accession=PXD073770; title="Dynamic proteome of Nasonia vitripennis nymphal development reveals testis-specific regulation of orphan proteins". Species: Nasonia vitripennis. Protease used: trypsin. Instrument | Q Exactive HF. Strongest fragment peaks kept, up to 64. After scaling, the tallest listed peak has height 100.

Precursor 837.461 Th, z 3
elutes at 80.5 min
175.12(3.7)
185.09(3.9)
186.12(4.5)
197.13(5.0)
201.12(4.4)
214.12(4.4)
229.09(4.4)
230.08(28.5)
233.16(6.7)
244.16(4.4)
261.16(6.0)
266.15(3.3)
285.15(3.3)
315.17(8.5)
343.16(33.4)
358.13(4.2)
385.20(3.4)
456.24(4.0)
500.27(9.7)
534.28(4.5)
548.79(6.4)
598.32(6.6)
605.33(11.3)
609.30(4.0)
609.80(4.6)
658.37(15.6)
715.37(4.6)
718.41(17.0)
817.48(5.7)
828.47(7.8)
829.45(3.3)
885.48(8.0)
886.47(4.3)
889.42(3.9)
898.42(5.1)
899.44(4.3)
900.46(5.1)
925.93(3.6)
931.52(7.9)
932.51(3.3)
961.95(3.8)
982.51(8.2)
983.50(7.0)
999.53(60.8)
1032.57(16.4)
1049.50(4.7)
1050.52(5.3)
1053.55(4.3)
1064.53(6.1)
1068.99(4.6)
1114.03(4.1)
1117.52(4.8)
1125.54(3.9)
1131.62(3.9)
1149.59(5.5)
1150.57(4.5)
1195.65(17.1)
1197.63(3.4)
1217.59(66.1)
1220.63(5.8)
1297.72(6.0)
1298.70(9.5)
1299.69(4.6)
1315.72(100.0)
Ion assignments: 534.28 is y5, 605.33 is y6 +A, 718.41 is y7 +I, 817.48 is y8 +V, 931.52 is y9 +N, 1032.57 is y10 +T, 1315.72 is y13 +PSV, 658.37 is y13++, 715.37 is b6, 828.47 is b7 +L, 885.48 is b8 +G, 999.53 is b9 +N, 500.27 is b9++, 548.79 is b10++ +P, 1195.65 is b11 +V, 1297.72 is y13-H2O, 1298.70 is y13-NH3, 1197.63 is y23-NH3++, 982.51 is b9-NH3, 185.09 is PS internal, 186.12 is NV-CO internal, 197.13 is PV internal, 201.12 is VT internal, 214.12 is NV internal, 285.15 is LGN internal, 315.17 is VTN internal, 598.32 is PSVTNV internal
Peptide candidates:
  VKVC[Carbamidomethyl]DLLGNPVPSVTNVIANTATK: high
Modified residues: carbamidomethylation on C4 | Chemical formula: C109H188N30O35S | Theoretical neutral mass: 2509.3574 Da | Share of listed intensity explained: 56% | Bonds covered: 12 of 23 | Protein: Dolichyl-diphosphooligosaccharide--protein glycosyltransferase subunit 2 (A0A7M7G6W1) | Location: 301-324 | Organism: Nasonia vitripennis | Neutral mass: 2509.361 Da | Residues whose order the peaks leave open: V1-L6, P12-V14, N20-K24